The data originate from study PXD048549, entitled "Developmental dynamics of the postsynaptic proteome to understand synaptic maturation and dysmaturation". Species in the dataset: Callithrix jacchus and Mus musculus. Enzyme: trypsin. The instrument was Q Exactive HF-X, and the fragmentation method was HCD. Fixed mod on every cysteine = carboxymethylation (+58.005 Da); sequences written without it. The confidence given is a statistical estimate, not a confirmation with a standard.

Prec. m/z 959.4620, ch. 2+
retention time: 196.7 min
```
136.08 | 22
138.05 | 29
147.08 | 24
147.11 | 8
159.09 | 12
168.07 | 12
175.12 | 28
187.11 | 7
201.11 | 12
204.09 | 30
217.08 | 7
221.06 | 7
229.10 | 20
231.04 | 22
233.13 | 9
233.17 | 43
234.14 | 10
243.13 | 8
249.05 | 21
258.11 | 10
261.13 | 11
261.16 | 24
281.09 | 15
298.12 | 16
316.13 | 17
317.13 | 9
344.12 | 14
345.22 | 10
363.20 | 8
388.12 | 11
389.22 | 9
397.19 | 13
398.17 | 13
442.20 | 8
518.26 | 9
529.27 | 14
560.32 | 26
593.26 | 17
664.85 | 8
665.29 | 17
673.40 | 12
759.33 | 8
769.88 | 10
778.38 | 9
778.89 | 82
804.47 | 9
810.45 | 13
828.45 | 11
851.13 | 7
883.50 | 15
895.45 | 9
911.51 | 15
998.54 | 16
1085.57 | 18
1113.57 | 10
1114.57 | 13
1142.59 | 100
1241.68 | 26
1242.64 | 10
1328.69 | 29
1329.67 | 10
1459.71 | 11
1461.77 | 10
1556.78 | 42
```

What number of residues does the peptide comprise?
18 residues.

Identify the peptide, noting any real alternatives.
CSLPMSVGSSTHLSQGLR
Estimated confidence: very strong, 99%

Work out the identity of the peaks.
{"y1": 175.12, "int(SV)": 187.11, "int(PM-CO)": 201.11, "a2": 221.06, "int(PM)": 229.10, "b2-H2O": 231.04, "b2": 249.05, "int(PMS-H2O)": 298.12, "int(PMS)": 316.13, "b3-H2O": 344.12, "y3": 345.22, "y5": 560.32, "y13^2": 664.85, "y6": 673.40, "y15-H2O^2": 769.88, "y15^2": 778.89, "y7": 810.45, "y8": 911.51, "y9": 998.54, "y10": 1085.57, "y11": 1142.59, "y13": 1328.69, "y14": 1459.71, "y15": 1556.78}

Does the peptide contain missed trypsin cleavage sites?
It has none.

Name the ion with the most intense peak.
At m/z 1142.59: y11, corresponding to the last 11 residues (GSSTHLSQGLR), charge 1+.

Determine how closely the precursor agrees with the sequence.
A theoretical m/z of 959.4615 puts the error at +0.5 ppm.

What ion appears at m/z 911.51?
The peak at m/z 911.51 is y8: the last 8 residues (THLSQGLR), charge 1+.